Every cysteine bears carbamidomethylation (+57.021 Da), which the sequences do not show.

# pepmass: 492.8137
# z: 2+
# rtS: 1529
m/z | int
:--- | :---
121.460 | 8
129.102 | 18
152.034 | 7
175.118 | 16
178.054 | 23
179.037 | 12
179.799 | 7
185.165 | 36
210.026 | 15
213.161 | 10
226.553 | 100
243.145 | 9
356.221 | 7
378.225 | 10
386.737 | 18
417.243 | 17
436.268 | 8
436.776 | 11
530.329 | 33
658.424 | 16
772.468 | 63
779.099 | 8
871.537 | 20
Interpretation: IVNKLLER, almost certain, 99%
Modifications: none; Molecular formula: C44H81N13O12; Error: +0.1 ppm; Backbone bonds with an ion: 6 of 7; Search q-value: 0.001; From protein: Probable 2,3-bisphosphoglycerate-independent phosphoglycerate mutase (apgM, A0A1M7T5P0); Protein positions: 204-211; Taxon: Fervidobacterium gondwanense; Neutral mass: 983.613 Da
Ions assigned:
- y(1), 175.118
- a(2), 185.165
- b(2), 213.161
- internal-NK, 243.145
- y(6)-NH3^2, 378.225
- y(6)^2, 386.737
- y(3), 417.243
- y(7)^2, 436.268
- y(4), 530.329
- y(5), 658.424
- y(6), 772.468
- y(7), 871.537

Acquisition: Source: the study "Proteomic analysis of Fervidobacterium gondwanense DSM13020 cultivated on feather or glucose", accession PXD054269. Taxon: Fervidobacterium gondwanense DSM 13020. Proteins extracted by bead-beating, short SDS-PAGE migration, single band excised, cysteine alkylation, trypsin digestion; peptides analysed on Orbitrap Exploris 480 in data-dependent mode; spectral counting quantification. Sample details: strain: DSM 13020; genome: CP126501. Protease for the digest: trypsin. Spectra from Orbitrap Exploris 480.